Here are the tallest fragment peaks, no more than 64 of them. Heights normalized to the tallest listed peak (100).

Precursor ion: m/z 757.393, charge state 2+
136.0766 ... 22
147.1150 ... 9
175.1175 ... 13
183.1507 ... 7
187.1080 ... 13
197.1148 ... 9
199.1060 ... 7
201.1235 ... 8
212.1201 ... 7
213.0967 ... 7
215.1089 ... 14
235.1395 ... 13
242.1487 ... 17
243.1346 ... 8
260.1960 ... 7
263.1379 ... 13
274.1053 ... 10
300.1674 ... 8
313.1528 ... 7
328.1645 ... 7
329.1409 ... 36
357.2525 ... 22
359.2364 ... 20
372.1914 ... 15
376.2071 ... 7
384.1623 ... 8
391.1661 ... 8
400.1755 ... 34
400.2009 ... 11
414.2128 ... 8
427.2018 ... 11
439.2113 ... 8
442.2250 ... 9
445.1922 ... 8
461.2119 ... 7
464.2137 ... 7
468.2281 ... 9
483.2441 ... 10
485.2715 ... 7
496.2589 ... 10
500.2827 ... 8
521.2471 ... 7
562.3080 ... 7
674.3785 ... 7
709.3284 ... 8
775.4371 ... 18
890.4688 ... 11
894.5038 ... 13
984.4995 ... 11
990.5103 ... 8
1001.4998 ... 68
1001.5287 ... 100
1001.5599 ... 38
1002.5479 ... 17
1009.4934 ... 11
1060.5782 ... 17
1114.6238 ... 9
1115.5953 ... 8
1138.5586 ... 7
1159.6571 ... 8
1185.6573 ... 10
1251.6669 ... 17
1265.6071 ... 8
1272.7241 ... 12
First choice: DVNALPETLSDALR, probability 99%
Mods: none | Elemental formula: C64H108N18O24 | Protein: Midasin (MDN1, Q9NU22) | Position in protein: 5571-5584 | Protein's organism: Homo sapiens | Precursor neutral mass: 1512.771 Da | Order not fixed by the main ion series: D1-N3, P6-E7, L9-D11, A12-L13
Matched peaks: 175.12 -> y1; 187.11 -> a2; 329.14 -> b3; 359.24 -> y3; 400.18 -> b4; 674.38 -> y6; 775.44 -> y7; 984.50 -> y9-NH3; 1001.53 -> y9; 1114.62 -> y10; 1185.66 -> y11

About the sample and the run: The sample comes from Homo sapiens. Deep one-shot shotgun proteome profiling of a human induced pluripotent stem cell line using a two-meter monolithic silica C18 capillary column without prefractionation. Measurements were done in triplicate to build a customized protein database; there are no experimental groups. Experimental condition: strain: induced pluripotent stem cell line 606A1, passage 46; material: cell lysate. Protein cleavage by trypsin. The mass spectrometer used for acquisition was TripleTOF 5600.